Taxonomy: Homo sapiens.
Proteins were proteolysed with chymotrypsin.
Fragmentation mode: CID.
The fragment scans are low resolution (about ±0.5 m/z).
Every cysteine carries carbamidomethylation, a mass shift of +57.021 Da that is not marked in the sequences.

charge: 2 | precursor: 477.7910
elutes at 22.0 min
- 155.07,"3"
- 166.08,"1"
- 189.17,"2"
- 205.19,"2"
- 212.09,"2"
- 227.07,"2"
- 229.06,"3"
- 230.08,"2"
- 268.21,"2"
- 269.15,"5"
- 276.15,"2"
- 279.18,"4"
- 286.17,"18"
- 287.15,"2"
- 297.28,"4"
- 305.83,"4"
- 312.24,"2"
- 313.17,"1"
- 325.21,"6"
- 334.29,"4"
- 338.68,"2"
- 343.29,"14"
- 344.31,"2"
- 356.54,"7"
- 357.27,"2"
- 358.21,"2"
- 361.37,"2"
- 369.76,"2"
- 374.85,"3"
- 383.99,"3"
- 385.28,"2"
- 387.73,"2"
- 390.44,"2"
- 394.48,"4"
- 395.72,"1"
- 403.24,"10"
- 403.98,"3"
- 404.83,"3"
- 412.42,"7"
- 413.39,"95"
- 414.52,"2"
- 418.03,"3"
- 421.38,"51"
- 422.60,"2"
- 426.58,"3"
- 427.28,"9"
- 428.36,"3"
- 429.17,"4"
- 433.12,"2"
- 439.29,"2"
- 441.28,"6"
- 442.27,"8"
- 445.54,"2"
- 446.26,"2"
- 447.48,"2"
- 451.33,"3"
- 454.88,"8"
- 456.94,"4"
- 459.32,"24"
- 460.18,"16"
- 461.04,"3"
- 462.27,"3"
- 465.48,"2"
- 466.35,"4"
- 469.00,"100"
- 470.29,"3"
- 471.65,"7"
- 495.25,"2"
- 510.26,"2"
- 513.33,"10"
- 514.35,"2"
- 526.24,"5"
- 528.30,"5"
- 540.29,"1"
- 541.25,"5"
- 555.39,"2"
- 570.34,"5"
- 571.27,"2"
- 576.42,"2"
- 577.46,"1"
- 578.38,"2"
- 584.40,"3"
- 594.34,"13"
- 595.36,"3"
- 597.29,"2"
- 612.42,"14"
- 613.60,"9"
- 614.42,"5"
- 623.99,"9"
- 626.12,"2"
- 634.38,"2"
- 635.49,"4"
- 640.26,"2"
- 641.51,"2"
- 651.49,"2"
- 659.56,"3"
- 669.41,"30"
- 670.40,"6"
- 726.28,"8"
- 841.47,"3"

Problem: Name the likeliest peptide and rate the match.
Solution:
#1 ERVKVGPGL: firm

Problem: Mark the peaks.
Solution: y4 (343.29) | y5 (442.27) | y6 (570.34) | y8^2+ (413.39) | b4 (513.33) | b5 (612.42) | y4-H2O (325.21) | b2-NH3 (269.15) | b5-H2O (594.34) | a5 (584.40) | b2 or y3 (286.17) | y7 or b6 (669.41) | parent-H2O^2+ (469.00) | b4 13C (514.35) | y6 13C (571.27)

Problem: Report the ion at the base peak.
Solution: The ion parent-H2O^2+ gives the peak at m/z 469.00; it corresponds to the whole peptide after loss of water.

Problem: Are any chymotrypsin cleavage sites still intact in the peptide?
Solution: No.

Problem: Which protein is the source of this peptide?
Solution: Napsin-A (NAPSA, O96009), residues 263 to 271.